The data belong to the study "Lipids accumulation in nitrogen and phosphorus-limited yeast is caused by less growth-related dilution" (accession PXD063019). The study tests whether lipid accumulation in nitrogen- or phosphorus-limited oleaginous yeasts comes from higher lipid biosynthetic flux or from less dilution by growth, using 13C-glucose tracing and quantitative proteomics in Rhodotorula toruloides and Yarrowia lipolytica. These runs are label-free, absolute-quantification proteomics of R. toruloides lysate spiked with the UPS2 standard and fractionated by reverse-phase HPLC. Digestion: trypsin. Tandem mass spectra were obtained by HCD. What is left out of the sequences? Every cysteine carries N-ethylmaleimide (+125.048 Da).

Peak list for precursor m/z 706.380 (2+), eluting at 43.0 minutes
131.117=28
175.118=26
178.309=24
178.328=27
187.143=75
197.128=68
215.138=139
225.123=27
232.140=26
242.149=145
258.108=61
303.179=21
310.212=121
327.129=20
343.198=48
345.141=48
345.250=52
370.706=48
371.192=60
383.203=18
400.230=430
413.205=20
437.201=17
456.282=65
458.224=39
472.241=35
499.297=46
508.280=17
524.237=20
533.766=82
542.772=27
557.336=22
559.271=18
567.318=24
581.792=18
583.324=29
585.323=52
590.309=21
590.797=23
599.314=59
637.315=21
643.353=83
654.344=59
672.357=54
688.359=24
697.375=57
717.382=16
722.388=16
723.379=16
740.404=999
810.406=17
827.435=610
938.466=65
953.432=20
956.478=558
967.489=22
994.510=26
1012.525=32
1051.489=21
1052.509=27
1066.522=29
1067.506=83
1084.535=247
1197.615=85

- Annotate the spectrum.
  175.118 -> y1 +R, 232.140 -> y2 +G, 303.179 -> y3 +A, 400.230 -> y4 +P, 499.297 -> y5 +V, 643.353 -> y7 +GS, 740.404 -> y8 +P, 370.706 -> y8(2+), 827.435 -> y9 +S, 956.478 -> y10 +E, 1084.535 -> y11 +Q, 542.772 -> y11(2+), 1197.615 -> y12 +L, 599.314 -> y12(2+), 215.138 -> b2 +LT, 456.282 -> b4 +LQ, 585.323 -> b5 +E, 672.357 -> b6 +S, 1012.525 -> b10, 383.203 -> y4-NH3, 722.388 -> y8-H2O, 723.379 -> y8-NH3, 810.406 -> y9-NH3, 938.466 -> y10-H2O, 1066.522 -> y11-H2O, 1067.506 -> y11-NH3, 533.766 -> y11-H2O(2+), 590.309 -> y12-H2O(2+), 590.797 -> y12-NH3(2+), 197.128 -> b2-H2O, 310.212 -> b3-H2O, 567.318 -> b5-H2O, 654.344 -> b6-H2O, 994.510 -> b10-H2O, 187.143 -> a2, 697.375 -> parent-H2O(2+), 242.149 -> internal LQ, 258.108 -> internal QE, 327.129 -> internal QES-H2O, 343.198 -> internal TLQ, 345.141 -> internal QES, 371.192 -> internal LQE, 458.224 -> internal LQES, 472.241 -> internal TLQE

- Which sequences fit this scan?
  LTLQESPGSVPAGR (confidence 99%)